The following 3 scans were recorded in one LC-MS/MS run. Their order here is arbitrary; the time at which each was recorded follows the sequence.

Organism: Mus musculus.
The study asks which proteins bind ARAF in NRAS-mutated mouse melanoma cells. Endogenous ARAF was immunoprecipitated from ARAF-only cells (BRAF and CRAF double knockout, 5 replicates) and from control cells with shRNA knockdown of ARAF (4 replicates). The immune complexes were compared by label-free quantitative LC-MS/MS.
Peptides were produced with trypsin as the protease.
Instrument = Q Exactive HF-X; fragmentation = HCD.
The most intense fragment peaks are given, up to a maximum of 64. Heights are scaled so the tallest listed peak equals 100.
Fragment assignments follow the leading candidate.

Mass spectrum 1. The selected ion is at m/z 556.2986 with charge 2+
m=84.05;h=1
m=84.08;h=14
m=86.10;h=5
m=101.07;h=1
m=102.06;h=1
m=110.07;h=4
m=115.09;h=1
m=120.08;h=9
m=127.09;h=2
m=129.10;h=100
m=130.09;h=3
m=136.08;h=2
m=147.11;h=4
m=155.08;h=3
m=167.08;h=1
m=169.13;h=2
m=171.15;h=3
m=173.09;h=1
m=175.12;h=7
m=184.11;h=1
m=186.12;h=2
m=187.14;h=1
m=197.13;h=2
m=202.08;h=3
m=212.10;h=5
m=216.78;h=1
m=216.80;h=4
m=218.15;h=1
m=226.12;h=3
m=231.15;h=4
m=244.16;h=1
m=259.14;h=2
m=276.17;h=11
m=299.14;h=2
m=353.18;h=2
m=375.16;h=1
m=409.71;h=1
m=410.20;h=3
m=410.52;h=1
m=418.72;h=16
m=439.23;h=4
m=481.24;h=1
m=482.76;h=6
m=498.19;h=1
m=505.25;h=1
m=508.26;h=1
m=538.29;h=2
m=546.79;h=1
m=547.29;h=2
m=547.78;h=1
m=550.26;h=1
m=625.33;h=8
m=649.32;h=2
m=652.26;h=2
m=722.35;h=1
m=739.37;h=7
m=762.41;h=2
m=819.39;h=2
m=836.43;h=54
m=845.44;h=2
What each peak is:
K-NH3 immonium	84.08
F immonium	120.08
Y immonium	136.08
y1	175.12
internal-PN-CO	184.11
internal-NS	202.08
internal-PN	212.10
b2-NH3	259.14
b2	276.17
internal-PNS	299.14
y7-H2O++	409.71
y7-NH3++	410.20
y7++	418.72
y3	439.23
y8++	482.76
y4	538.29
prec-H2O++	547.29
prec-NH3++	547.78
y5	625.33
y6-NH3	722.35
y6	739.37
y7-NH3	819.39
y7	836.43
Peptide matches:
- FKPNSVTYR | secure
Retention time: 26.8 min

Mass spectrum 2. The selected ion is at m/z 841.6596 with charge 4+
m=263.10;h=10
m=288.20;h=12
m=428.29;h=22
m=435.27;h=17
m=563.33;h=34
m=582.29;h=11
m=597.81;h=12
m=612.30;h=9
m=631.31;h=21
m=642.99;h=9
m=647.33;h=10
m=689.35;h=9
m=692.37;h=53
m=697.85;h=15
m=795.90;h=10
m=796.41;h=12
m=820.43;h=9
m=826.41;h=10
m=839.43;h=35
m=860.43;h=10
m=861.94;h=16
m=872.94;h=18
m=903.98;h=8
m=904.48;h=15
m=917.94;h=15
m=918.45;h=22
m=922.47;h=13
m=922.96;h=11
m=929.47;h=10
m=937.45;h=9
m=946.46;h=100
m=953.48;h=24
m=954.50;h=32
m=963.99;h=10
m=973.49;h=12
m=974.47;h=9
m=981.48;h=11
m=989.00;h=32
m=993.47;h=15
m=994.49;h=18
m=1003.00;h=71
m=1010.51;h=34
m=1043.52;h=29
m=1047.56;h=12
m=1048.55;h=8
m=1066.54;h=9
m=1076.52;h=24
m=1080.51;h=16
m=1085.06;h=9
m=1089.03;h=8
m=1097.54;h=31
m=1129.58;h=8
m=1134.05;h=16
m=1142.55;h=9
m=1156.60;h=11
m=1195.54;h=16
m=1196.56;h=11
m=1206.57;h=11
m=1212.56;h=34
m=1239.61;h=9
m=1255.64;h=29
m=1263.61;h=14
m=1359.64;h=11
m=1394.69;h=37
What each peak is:
internal-FD	263.10
y2	288.20
y3	435.27
y4	563.33
b15+++	612.30
b16+++	631.31
y5	692.37
b11++	697.85
b13++	795.90
y6	839.43
b14++	860.43
b15++	917.94
b15++ M+1	918.45
b16-H2O++	937.45
b16++	946.46
y7	953.48
y8-NH3	993.47
b17-NH3++	994.49
b17++	1003.00
y8	1010.51
b8	1043.52
b18++	1076.52
y9-NH3	1080.51
y9	1097.54
b19++	1134.05
b9	1156.60
y10-NH3	1195.54
y10	1212.56
b10-H2O	1239.61
y11	1359.64
b11	1394.69
Peptide matches:
- STWRFHLDLTHPVEDGIFDSGNFEQFLR | secure
Retention time: 91.2 min

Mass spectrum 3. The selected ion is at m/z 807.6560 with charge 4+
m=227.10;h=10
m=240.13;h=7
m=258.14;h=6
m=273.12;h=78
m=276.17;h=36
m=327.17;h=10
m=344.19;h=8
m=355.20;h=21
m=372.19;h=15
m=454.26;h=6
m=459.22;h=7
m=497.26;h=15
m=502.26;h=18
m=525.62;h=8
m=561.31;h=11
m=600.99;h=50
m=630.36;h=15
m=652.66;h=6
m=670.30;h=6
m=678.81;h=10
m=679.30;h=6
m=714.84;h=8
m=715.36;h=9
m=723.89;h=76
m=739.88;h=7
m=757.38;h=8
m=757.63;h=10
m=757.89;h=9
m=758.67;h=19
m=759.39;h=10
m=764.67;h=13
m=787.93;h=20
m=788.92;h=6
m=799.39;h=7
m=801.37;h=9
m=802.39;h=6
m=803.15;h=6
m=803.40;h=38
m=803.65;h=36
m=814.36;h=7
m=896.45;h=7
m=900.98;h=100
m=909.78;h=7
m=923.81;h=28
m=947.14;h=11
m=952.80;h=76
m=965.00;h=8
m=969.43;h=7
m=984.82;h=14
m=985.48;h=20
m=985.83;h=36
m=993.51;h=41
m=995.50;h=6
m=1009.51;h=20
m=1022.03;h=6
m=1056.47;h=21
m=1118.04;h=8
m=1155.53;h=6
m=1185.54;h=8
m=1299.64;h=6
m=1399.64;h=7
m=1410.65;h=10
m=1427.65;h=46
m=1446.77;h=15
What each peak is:
internal-PE	227.10
internal-EK-H2O	240.13
internal-EK	258.14
b3	273.12
y2	276.17
a4	344.19
internal-PEK	355.20
b4	372.19
internal-EKPV	454.26
b5	459.22
y8++	497.26
y4	502.26
y13+++	525.62
y9++	561.31
y15+++	600.99
y5	630.36
b13-NH3++	670.30
b13++	678.81
y12++	723.89
y13++	787.93
prec-H2O++++	803.15
prec-NH3++++	803.40
prec-NH3++++ M+1	803.65
y15++	900.98
y24+++	923.81
y25+++	952.80
y17++	965.00
b27+++	984.82
y26+++	985.83
y8	993.51
y27+++	1009.51
y18++	1022.03
b21++	1118.04
b24++	1299.64
b14	1427.65
y12	1446.77
Peptide matches:
- SNAVSPTRNEENGAPEKPVEKPHEKPETR | secure
Retention time: 21.6 min